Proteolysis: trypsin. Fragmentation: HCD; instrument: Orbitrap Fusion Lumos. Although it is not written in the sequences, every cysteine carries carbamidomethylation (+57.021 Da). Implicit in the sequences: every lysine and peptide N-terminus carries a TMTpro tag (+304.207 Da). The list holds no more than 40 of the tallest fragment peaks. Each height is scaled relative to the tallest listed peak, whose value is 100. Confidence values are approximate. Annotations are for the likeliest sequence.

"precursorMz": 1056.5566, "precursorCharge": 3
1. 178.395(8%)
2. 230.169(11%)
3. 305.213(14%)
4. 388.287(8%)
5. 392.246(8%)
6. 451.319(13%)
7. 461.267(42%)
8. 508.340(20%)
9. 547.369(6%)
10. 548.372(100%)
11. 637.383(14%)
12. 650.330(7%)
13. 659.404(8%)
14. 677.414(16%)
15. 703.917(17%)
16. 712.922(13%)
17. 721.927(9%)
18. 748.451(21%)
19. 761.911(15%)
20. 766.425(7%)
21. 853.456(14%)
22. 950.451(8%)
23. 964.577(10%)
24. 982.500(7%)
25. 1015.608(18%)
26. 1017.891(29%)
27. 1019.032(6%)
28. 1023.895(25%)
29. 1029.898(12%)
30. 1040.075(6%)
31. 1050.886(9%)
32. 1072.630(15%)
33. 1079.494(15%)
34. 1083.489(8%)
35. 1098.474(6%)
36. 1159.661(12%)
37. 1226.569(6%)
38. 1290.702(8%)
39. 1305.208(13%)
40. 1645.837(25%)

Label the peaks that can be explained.
451.32 -> y1 | 548.37 -> y2 | 677.41 -> y3 | 748.45 -> y4 | 1015.61 -> y7 | 1072.63 -> y8 | 1159.66 -> y9 | 1290.70 -> y10 | 1645.84 -> y13 | 1305.21 -> y19²⁺ | 392.25 -> b1 | 761.91 -> b8²⁺ | 659.40 -> y3-H2O | 461.27 -> b2-H3PO4 | 712.92 -> b8-H3PO4²⁺ | 1023.90 -> prec-H3PO4³⁺ | 1050.89 -> prec-NH3³⁺ | 964.58 -> internal-PYGTLK | 305.21 -> tag ion

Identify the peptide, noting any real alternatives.
SS[Phospho]PYGTLKPEEMSGPGLAEPK
Certainty: 0.95

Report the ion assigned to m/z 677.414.
m/z 677.414 is identified as y3, representing the last 3 residues (EPK), charge 1+.

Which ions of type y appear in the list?
y1, y2, y3, y4, y7, y8, y9, y10, y13 and y19.

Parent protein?
Protein PRRC2B (PRRC2B, Q5JSZ5), residues 1690 to 1710.